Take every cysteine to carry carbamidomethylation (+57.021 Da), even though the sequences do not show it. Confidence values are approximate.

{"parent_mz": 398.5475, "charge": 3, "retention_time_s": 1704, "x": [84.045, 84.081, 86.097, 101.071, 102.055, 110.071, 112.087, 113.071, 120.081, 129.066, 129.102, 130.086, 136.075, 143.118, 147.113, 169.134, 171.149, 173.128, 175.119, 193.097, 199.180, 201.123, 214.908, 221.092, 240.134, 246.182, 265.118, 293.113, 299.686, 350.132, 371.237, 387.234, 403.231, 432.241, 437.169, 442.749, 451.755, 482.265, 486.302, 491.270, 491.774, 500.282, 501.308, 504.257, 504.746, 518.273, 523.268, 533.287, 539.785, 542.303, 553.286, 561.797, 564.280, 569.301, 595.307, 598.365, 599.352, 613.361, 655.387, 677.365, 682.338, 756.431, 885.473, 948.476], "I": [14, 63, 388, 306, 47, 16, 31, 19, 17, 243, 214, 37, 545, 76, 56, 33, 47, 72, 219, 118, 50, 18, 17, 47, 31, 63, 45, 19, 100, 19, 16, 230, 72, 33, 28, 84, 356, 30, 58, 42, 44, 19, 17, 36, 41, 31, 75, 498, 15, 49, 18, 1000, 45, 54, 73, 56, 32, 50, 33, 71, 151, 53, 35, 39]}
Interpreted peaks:
y1	175.119
y3	403.231
y6++	387.234
y7++	451.755
y8++	533.287
y9++	561.797
b2	129.066
y4-NH3	542.303
y5-NH3	655.387
y6-NH3	756.431
y7-NH3	885.473
y7-H2O++	442.749
y9-NH3++	553.286
a2	101.071
internal GY-CO	193.097
internal GY	221.092
internal YE-CO	265.118
internal YE	293.113
internal GYE	350.132
internal TIR	371.237
internal ETIR	500.282
immonium E-H2O	84.045
immonium L/I	86.097
immonium E	102.055
immonium R-NH3	112.087
immonium Y	136.075
Possible sequences:
1. AGYETIRVER | secure, 99%
Modifications: none; Elemental formula: C51H84N16O17; Calculated monoisotopic mass: 1192.6200 Da; Bonds covered: 6 of 9; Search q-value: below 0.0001; Organism: Nasonia vitripennis; Neutral mass: 1192.621 Da

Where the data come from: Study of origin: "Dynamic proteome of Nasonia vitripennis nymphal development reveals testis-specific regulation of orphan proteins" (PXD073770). Species of origin: Nasonia vitripennis. The protease here was trypsin. Spectra were acquired on Q Exactive HF.